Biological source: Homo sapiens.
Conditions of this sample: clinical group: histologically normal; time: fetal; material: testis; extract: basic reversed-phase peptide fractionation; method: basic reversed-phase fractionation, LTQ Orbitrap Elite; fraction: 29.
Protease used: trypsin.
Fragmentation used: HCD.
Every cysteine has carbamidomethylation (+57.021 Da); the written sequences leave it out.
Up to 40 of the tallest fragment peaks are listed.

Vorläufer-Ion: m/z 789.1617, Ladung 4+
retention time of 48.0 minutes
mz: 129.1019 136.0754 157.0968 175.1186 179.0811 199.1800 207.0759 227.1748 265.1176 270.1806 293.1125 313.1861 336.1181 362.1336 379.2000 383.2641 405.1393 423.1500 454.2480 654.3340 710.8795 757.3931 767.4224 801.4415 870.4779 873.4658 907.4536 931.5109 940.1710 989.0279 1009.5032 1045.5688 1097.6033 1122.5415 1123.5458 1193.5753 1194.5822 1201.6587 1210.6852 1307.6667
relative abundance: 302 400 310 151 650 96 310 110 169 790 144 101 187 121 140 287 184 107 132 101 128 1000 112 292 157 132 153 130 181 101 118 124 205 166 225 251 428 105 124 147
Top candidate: [+43.0058]-YESLTDPSKLDSGKELHINLIPNKQDR (confident, 99%)
Modified residues: carbamylation on the N-terminus
Mass error: +2.4 ppm
Intensity explained: 55%
Bonds covered: 13 of 26
Taxon: Homo sapiens
Neutral mass: 3152.618 Da
Residues whose order the peaks leave open: T5-D6, P7-K9, S12-H17, N19-L20, P22-D26
Identified fragments: 175.1186 (y1); 757.3931 (y6); 379.2000 (y6²⁺); 870.4779 (y7); 1097.6033 (y9); 1210.6852 (y10); 931.5109 (y16²⁺); 989.0279 (y17²⁺); 1045.5688 (y18²⁺); 1201.6587 (y21²⁺); 801.4415 (y21³⁺); 873.4658 (y23³⁺); 940.1710 (y25³⁺); 207.0759 (b1); 336.1181 (b2); 423.1500 (b3); 405.1393 (b3-H2O); 179.0811 (a1); 199.1800 (internal LI-CO); 227.1748 (internal LI); 313.1861 (internal PSK); 136.0754 (immonium Y)